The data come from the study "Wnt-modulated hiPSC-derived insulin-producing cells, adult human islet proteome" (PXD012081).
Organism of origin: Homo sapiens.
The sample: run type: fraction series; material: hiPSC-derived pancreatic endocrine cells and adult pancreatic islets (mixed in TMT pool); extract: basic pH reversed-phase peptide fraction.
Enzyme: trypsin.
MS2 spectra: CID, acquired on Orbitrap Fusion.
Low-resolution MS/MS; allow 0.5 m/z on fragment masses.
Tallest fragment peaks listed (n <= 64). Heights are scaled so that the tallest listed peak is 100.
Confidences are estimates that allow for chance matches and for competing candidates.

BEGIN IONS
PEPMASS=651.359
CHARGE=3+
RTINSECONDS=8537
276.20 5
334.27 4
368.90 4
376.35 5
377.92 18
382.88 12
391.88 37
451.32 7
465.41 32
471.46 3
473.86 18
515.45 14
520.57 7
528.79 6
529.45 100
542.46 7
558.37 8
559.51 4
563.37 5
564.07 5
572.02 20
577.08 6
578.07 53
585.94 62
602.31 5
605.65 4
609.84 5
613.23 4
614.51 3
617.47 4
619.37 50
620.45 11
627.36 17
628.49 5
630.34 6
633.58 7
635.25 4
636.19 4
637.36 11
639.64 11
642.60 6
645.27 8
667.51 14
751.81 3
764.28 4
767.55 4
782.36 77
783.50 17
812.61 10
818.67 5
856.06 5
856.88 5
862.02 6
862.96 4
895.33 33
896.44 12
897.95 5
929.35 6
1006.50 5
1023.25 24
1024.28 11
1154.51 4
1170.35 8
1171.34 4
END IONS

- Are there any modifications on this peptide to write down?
  Yes, specifically a TMT 6/10/11-plex tag on the N-terminus.

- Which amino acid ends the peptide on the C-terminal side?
  It is arginine (R).

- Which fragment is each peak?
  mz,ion
619.37,y5+
895.33,y7+
1023.25,y8+
558.37,b3+
645.27,b4+
929.35,b6+
529.45,b7++
667.51,b9++
627.36,b4-H2O+
391.88,b5++ or y6++
465.41,b6++ or y11+++
585.94,y9++ or b8++
782.36,y6+ or b5+
1170.35,y9+ or b8+
559.51,b3+ 13C
620.45,y5+ 13C
628.49,b4-H2O+ 13C
896.44,y7+ 13C
1024.28,y8+ 13C

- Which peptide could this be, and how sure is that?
  (tmt)-QLSSHFQIYPFSLR 99%

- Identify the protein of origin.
  Ethanolaminephosphotransferase 1 (SELENOI, Q9C0D9), residues 368 to 381.

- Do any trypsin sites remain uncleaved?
  No missed sites.